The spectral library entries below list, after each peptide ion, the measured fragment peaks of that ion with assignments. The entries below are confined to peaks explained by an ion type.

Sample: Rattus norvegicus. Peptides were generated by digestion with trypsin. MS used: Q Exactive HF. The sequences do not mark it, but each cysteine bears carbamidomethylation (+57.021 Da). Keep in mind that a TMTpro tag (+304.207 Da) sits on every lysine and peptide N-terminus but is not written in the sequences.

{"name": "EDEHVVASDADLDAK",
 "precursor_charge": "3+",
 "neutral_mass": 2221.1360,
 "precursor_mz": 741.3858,
 "msms": {"110.071": [0.33, "immonium H"],"267.109": [0.03, "internal EH"],"305.214": [0.02, "cleaved tag"],"366.177": [0.01, "internal EHV"],"389.130": [0.01, "internal SDAD"],"434.257": [0.01, "b1"],"451.320": [0.11, "y1"],"522.357": [0.18, "y2"],"549.284": [0.11, "b2"],"637.384": [0.17, "y3"],"650.331": [0.03, "a3"],"678.326": [0.37, "b3"],"750.468": [0.10, "y4"],"787.390": [0.17, "a4"],"797.375": [0.02, "b4-18"],"815.385": [1.00, "b4"],"865.495": [0.08, "y5"],"886.459": [0.07, "a5"],"914.453": [0.41, "b5"],"936.531": [0.07, "y6"],"985.527": [0.03, "a6"],"1013.522": [0.19, "b6"],"1033.542": [0.01, "y7-18"],"1051.561": [0.05, "y7"],"1084.559": [0.09, "b7"],"1120.581": [0.01, "y8-18"],"1138.591": [0.09, "y8"],"1153.580": [0.02, "b8-18"],"1171.591": [0.01, "b8"],"1191.617": [0.02, "y9-18"],"1209.628": [0.10, "y9"],"1268.605": [0.02, "b9-18"],"1286.618": [0.09, "b9"],"1290.687": [0.01, "y10-18"],"1308.697": [0.06, "y10"],"1357.652": [0.06, "b10"],"1407.766": [0.01, "y11"],"1454.670": [0.01, "b11-18"],"1472.682": [0.11, "b11"],"1700.792": [0.02, "b13"]}}
P(correct): 99%

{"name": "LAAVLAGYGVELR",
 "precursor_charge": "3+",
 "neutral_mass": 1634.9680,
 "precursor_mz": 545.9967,
 "msms": {"136.076": [0.23, "immonium Y"],"157.097": [0.02, "internal GV"],"157.133": [0.03, "internal LA-28"],"158.092": [0.04, "y1-17"],"175.119": [0.11, "y1"],"185.128": [0.03, "internal LA"],"193.097": [0.04, "internal GY-28"],"221.092": [0.02, "internal GY"],"242.150": [0.02, "internal AAV"],"271.176": [0.03, "y2-17"],"278.113": [0.03, "internal GYG"],"286.140": [0.02, "internal GVE"],"288.203": [0.14, "y2"],"305.214": [0.02, "cleaved tag"],"349.150": [0.01, "internal AGYG"],"390.303": [0.03, "a1"],"400.218": [0.01, "y3-17"],"417.246": [0.04, "y3"],"418.298": [0.10, "b1"],"489.335": [0.22, "b2"],"516.313": [0.05, "y4"],"532.377": [0.04, "a3"],"556.308": [0.01, "y5-17"],"560.372": [0.83, "b3"],"573.335": [0.30, "y5"],"631.446": [0.07, "a4"],"659.441": [1.00, "b4"],"736.398": [0.18, "y6"],"772.525": [0.16, "b5"],"776.393": [0.03, "y7-17"],"793.420": [0.66, "y7"],"843.562": [0.03, "b6"],"847.431": [0.01, "y8-17"],"864.456": [0.45, "y8"],"900.583": [0.05, "b7"],"977.541": [0.13, "y9"]}}
P(correct): 99%

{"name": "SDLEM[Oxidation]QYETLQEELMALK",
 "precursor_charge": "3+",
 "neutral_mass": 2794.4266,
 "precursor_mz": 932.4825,
 "msms": {"136.076": [0.22, "immonium Y"],"241.082": [0.10, "internal EE-18"],"242.150": [0.08, "internal LQ"],"258.109": [0.17, "internal QE"],"259.093": [0.07, "internal EE"],"276.102": [0.09, "internal M[Oxidation]Q"],"293.114": [0.05, "internal YE"],"305.215": [0.12, "cleaved tag"],"369.140": [0.08, "internal QEE-18"],"387.151": [0.17, "internal QEE"],"451.320": [1.00, "y1"],"500.235": [0.06, "internal LQEE"],"507.273": [0.11, "b2"],"564.404": [0.71, "y2"],"620.357": [0.17, "b3"],"635.442": [0.62, "y3"],"749.400": [0.57, "b4"],"766.482": [0.50, "y4"],"832.436": [0.05, "b5-64"],"879.566": [0.18, "y5"],"896.435": [0.59, "b5"],"960.493": [0.11, "b6-64"],"1006.483": [0.09, "b6-18"],"1008.609": [0.14, "y6"],"1024.495": [0.97, "b6"],"1123.558": [0.06, "b7-64"],"1137.652": [0.09, "y7"],"1159.562": [0.09, "a7"],"1169.539": [0.05, "b7-18"],"1187.558": [0.72, "b7"],"1252.603": [0.09, "b8-64"],"1265.709": [0.07, "y8"],"1316.602": [0.51, "b8"],"1353.648": [0.06, "b9-64"],"1399.636": [0.45, "b9-18"],"1417.649": [0.44, "b9"],"1512.722": [0.31, "b10-18"],"1530.733": [0.17, "b10"],"1640.777": [0.05, "b11-18"],"1769.819": [0.05, "b12-18"],"1787.831": [0.23, "b12"]}}
P(correct): 99%

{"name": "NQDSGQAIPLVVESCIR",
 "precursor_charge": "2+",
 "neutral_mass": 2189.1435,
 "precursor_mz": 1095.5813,
 "msms": {"175.119": [0.10, "y1"],"305.214": [0.05, "cleaved tag"],"310.212": [0.03, "internal PLV"],"419.257": [0.12, "b1"],"519.321": [0.03, "a2"],"535.265": [0.19, "y4"],"547.315": [0.06, "b2"],"662.342": [0.27, "b3"],"664.308": [0.08, "y5"],"749.375": [0.08, "b4"],"763.376": [0.15, "y6"],"806.395": [0.06, "b5"],"862.444": [0.08, "y7"],"906.458": [0.05, "a6"],"934.454": [0.21, "b6"],"975.529": [0.03, "y8"],"977.497": [0.05, "a7"],"988.465": [0.03, "b7-17"],"1005.491": [0.51, "b7"],"1055.555": [0.07, "y9-17"],"1072.581": [1.00, "y9"],"1090.581": [0.07, "a8"],"1101.550": [0.05, "b8-17"],"1118.575": [0.59, "b8"],"1185.665": [0.14, "y10"],"1256.703": [0.16, "y11"],"1328.712": [0.05, "b10"],"1384.761": [0.05, "y12"],"1427.781": [0.04, "b11"],"1441.783": [0.12, "y13"],"1528.814": [0.44, "y14"],"1643.841": [0.10, "y15"],"1771.899": [0.07, "y16"],"1884.938": [0.04, "b15-18"]}}
P(correct): 99%